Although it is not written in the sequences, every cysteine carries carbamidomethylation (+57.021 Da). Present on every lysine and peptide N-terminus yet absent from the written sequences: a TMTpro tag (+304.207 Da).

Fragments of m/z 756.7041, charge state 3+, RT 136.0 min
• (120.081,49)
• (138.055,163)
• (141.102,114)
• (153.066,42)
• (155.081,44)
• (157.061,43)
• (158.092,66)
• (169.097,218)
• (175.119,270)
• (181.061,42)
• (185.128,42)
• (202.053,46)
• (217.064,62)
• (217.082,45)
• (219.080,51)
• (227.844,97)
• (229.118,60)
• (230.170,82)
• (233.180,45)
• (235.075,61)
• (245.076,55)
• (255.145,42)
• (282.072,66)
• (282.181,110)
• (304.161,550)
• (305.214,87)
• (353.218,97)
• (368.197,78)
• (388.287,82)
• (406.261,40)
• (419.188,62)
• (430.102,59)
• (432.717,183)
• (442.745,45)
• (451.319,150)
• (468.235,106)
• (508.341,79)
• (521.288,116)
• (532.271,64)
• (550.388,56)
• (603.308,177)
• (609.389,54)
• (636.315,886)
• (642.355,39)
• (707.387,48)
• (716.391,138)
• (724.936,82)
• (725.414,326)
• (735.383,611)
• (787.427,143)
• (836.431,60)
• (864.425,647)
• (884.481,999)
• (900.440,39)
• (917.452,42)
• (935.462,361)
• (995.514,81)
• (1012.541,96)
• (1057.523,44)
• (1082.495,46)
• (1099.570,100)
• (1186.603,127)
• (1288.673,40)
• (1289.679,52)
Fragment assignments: 141.102 is internal-PA-CO, 158.092 is y(1)-NH3, 169.097 is internal-PA, 175.119 is y(1), 185.128 is internal-AL, 217.064 is internal-M(ox)S-H2O, 217.082 is internal-DE-CO, 219.080 is internal-AM(ox), 229.118 is internal-VE, 235.075 is internal-M(ox)S, 245.076 is internal-DE, 282.181 is internal-PAL, 304.161 is y(2), 305.214 is cleaved tag, 353.218 is internal-PALA, 406.261 is b(1), 419.188 is y(3), 442.745 is y(8) 2+, 521.288 is b(2), 532.271 is y(4), 603.308 is y(5), 636.315 is b(3), 707.387 is a(4), 716.391 is y(6), 735.383 is b(4), 787.427 is y(7), 836.431 is a(5), 864.425 is b(5), 884.481 is y(8), 917.452 is b(6)-H2O, 935.462 is b(6), 995.514 is y(9)-NH3, 1012.541 is y(9), 1082.495 is b(7), 1099.570 is y(10), 1186.603 is y(11)
Proposed peptides: {"TDDVEAM(ox)SSQPALALDER": 0.99}
PTMs: oxidation on M7
Theoretical neutral mass: 2267.0912 Da
Error: -0.3 ppm
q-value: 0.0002
Protein: Microtubule-associated protein 1B (MAP1B, P46821)
Position in protein: 1478-1495
Order not fixed by the main ion series: none

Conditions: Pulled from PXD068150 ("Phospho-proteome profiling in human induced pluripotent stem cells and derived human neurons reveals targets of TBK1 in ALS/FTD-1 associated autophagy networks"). The analysed material came from Homo sapiens. Conditions of this sample: method: TMTpro 18-plex, Orbitrap HCD MS2. Digestion enzyme: trypsin. The technique used to fragment the peptides was HCD.